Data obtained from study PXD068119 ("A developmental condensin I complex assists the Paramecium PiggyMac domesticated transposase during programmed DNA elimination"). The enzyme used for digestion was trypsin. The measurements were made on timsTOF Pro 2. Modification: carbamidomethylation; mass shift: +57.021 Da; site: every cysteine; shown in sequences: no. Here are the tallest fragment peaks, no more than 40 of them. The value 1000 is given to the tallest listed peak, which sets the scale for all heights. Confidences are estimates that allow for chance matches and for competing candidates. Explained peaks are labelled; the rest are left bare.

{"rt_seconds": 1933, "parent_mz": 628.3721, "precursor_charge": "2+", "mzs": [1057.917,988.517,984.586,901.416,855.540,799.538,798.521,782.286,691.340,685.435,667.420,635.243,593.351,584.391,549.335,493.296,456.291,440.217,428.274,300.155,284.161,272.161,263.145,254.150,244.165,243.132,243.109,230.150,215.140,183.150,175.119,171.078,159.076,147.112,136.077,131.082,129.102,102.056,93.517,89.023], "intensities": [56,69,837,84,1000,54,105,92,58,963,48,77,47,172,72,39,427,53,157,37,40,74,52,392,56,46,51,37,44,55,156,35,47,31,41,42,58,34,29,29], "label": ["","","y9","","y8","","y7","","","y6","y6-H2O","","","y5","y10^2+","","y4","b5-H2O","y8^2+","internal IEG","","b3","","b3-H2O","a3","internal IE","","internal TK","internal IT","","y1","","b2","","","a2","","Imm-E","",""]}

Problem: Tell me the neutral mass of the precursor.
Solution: Computed: 1254.730 Da. Method: (m/z − 1.00728) × 2.

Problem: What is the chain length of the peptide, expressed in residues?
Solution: The peptide is 12 residues long.

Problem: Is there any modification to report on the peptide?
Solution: No.

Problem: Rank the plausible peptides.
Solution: ASIEGITKPAIR - near certain

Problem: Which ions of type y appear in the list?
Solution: y1, y4, y5, y6, y7, y8, y9 and y10.

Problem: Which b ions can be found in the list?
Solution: b2 and b3.

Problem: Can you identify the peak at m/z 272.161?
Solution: Peak at m/z 272.161, assigned b3: the first 3 residues (ASI), charge 1+.